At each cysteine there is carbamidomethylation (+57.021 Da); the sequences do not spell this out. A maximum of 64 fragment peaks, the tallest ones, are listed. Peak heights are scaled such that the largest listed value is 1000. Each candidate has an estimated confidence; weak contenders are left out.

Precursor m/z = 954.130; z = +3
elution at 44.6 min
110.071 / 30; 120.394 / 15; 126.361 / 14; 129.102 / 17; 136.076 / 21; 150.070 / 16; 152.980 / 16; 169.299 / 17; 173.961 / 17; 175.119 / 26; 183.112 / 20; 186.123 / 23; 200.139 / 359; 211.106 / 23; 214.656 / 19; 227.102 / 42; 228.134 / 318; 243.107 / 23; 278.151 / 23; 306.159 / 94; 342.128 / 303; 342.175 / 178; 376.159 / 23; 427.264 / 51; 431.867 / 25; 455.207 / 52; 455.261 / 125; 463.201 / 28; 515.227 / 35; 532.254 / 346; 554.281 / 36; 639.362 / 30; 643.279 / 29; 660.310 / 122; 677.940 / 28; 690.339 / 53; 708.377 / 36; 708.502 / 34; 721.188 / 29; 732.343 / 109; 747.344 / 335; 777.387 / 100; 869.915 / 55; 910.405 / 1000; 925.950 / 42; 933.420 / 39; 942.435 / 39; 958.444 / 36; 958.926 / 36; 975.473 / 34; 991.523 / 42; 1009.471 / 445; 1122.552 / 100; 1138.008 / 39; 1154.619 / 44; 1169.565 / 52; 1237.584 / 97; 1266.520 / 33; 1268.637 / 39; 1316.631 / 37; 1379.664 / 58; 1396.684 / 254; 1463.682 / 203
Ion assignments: 175.119 (y(1) +R), 306.159 (y(2) +M), 532.254 (y(4) +PE), 660.310 (y(5) +Q), 747.344 (y(6) +S), 910.405 (y(7) +Y), 1009.471 (y(8) +V), 1122.552 (y(9) +L), 1237.584 (y(10) +D), 1463.682 (y(12) +PE), 732.343 (y(12)²⁺), 1316.631 (y(22)²⁺), 228.134 (b(2) +NL), 342.175 (b(3) +N), 455.261 (b(4) +I), 991.523 (b(9)), 1268.637 (b(11) +YN), 1396.684 (b(12) +Q), 925.950 (b(16)²⁺), 975.473 (b(17)²⁺ +V), 515.227 (y(4)-NH3), 643.279 (y(5)-NH3), 1138.008 (y(19)-NH3²⁺), 211.106 (b(2)-NH3), 1379.664 (b(12)-NH3), 690.339 (b(12)-NH3²⁺), 200.139 (a(2)), 427.264 (a(4)), 227.102 (internal-PE), 243.107 (internal-NQ), 342.128 (internal-PED), 554.281 (internal-PEDLV), 110.071 (Imm-H), 136.076 (Imm-Y)
Ranked matches:
1. NLNIINTHAYNQPEDLVYSQPEMR as its M+1 isotope (confidence 0.90)
PTMs: none
Calculated monoisotopic mass: 2858.3657 Da
Bond coverage: 15 of 23
Protein's organism: Homo sapiens
Stretches of unproven order: N1-L2, I5-A9, Y10-N11, P13-E14, P21-E22

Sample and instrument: The sample under study is from Homo sapiens. The protease used was trypsin. Ion dissociation was performed by HCD.